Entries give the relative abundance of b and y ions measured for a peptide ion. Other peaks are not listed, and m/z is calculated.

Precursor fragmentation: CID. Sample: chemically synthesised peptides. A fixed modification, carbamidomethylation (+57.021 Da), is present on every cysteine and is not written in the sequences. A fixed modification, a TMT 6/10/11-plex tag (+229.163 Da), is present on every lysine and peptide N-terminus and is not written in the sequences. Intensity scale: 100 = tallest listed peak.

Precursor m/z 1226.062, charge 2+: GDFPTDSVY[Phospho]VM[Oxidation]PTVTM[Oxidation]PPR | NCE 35
862.414 ... 100 (b6)
1589.710 ... 41 (y13)
402.219 ... 27 (b2)
914.476 ... 20 (y8)
549.287 ... 18 (b3)
1537.648 ... 16 (b11)
1048.515 ... 14 (b8)
1390.613 ... 14 (b10)
1061.512 ... 8 (y9)
1291.545 ... 8 (b9)
369.224 ... 7 (y3)
1160.580 ... 7 (y10)
1902.838 ... 7 (y16)
617.308 ... 6 (y5)
747.387 ... 6 (b5)
949.446 ... 6 (b7)
1403.610 ... 6 (y11)
716.376 ... 4 (y6)
1082.970 ... 4 (y18^2)
516.260 ... 3 (y4)
1805.785 ... 3 (y15)
646.340 ... 2 (b4)
852.872 ... 2 (y14^2)
951.922 ... 2 (y16^2)
1025.457 ... 2 (y17^2)
1502.678 ... 2 (y12)
1704.737 ... 2 (y14)
1735.749 ... 2 (b13)
1834.817 ... 2 (b14)
795.359 ... 1 (y13^2)
817.424 ... 1 (y7)

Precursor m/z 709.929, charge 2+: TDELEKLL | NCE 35
644.382 ... 100 (b7^2)
587.840 ... 95 (b6^2)
446.245 ... 55 (b2)
973.613 ... 43 (y6)
602.444 ... 30 (y3)
817.414 ... 30 (b5)
688.371 ... 27 (b4)
575.287 ... 24 (b3)
844.570 ... 24 (y5)
1088.640 ... 14 (y7)
731.486 ... 12 (y4)
331.218 ... 6 (b1)
487.310 ... 1 (y6^2)

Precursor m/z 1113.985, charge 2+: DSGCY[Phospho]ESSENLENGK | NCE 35
903.510 ... 100 (y6)
1206.616 ... 75 (y9)
547.340 ... 72 (y3)
1032.552 ... 61 (y7)
1324.460 ... 60 (b9)
433.297 ... 59 (y2)
789.467 ... 57 (y5)
345.197 ... 52 (b1)
1021.354 ... 52 (b6)
1795.741 ... 43 (y13)
1438.503 ... 41 (b10)
376.276 ... 39 (y1)
1882.773 ... 39 (y14)
941.890 ... 28 (y14^2)
432.229 ... 27 (b2)
676.383 ... 27 (y4)
1680.630 ... 27 (b12)
1794.673 ... 25 (b13)
869.863 ... 21 (y12^2)
1551.587 ... 21 (b11)
649.281 ... 18 (b4)
1578.689 ... 15 (y11)
892.311 ... 14 (b5)
1335.659 ... 13 (y10)
668.333 ... 12 (y10^2)
603.812 ... 11 (y9^2)
489.251 ... 10 (b3)
1851.694 ... 10 (b14)
1738.719 ... 8 (y12)
1119.584 ... 7 (y8)
560.296 ... 6 (y8^2)
516.780 ... 4 (y7^2)
1195.418 ... 4 (b8)

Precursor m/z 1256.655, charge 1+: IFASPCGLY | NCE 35
1075.581 ... 100 (b8)
648.392 ... 67 (b4)
561.360 ... 29 (b3)
962.497 ... 27 (b7)
490.323 ... 19 (b2)
905.475 ... 12 (b6)
609.270 ... 11 (y5)
696.302 ... 5 (y6)
914.408 ... 5 (y8)

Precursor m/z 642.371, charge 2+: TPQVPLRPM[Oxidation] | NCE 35
953.524 ... 100 (y8)
331.218 ... 62 (b1)
511.321 ... 46 (b7^2)
629.344 ... 23 (y5)
655.398 ... 23 (b4)
559.848 ... 15 (b8^2)
556.329 ... 8 (b3)

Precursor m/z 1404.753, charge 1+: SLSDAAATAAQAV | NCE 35
1216.637 ... 100 (b11)
1287.674 ... 84 (b12)
1088.558 ... 74 (y12)
632.345 ... 71 (b4)
845.457 ... 61 (b7)
774.419 ... 56 (b6)
946.504 ... 45 (b8)
1017.541 ... 43 (b9)
703.382 ... 31 (b5)
517.318 ... 4 (b3)
430.286 ... 3 (b2)
560.304 ... 2 (y6)
631.341 ... 2 (y7)
773.415 ... 2 (y9)
702.378 ... 1 (y8)

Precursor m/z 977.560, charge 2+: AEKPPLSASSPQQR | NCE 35
1167.612 ... 100 (y11)
787.508 ... 64 (b3)
762.938 ... 40 (y12^2)
890.504 ... 13 (b13^2)
827.460 ... 11 (y13^2)
1524.870 ... 11 (y12)
528.289 ... 10 (y4)
860.422 ... 10 (y8)
430.250 ... 8 (b2)
1070.559 ... 8 (y10)
1094.697 ... 8 (b6)
702.353 ... 6 (y6)
773.390 ... 6 (y7)
884.561 ... 6 (b4)
1426.831 ... 6 (b10)
1780.000 ... 6 (b13)
826.475 ... 5 (b12^2)
1252.767 ... 5 (b8)
487.257 ... 4 (y9^2)
615.321 ... 4 (y5)
713.919 ... 4 (b10^2)
1181.729 ... 4 (b7)
1339.799 ... 3 (b9)
1653.912 ... 3 (y13)
301.207 ... 2 (b1)
431.236 ... 2 (y3)
626.887 ... 2 (b8^2)
670.403 ... 2 (b9^2)
584.309 ... 1 (y11^2)
591.368 ... 1 (b7^2)
1651.942 ... 1 (b12)

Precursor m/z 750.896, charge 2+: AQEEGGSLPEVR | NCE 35
1001.510 ... 100 (b8)
1227.605 ... 76 (b10)
814.442 ... 75 (y8)
687.351 ... 58 (b4)
888.426 ... 54 (b7)
943.484 ... 54 (y9)
274.187 ... 50 (y2)
558.308 ... 48 (b3)
500.283 ... 37 (y4)
1326.674 ... 31 (b11)
1200.585 ... 30 (y11)
429.266 ... 27 (b2)
1072.527 ... 27 (y10)
301.207 ... 18 (b1)
801.394 ... 14 (b6)
613.367 ... 13 (y5)
700.399 ... 7 (y6)
757.420 ... 4 (y7)
744.373 ... 3 (b5)
600.796 ... 2 (y11^2)
1098.563 ... 2 (b9)

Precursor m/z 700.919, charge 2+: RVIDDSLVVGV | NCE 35
613.869 ... 100 (b9^2)
564.335 ... 98 (b8^2)
642.380 ... 45 (b10^2)
514.801 ... 28 (b7^2)
1127.662 ... 20 (b8)
414.742 ... 17 (b5^2)
828.478 ... 14 (b5)
713.451 ... 9 (b4)
1028.594 ... 8 (b7)
274.176 ... 3 (y3)
573.361 ... 2 (y6)
598.424 ... 2 (b3)
1226.731 ... 2 (b9)
485.340 ... 1 (b2)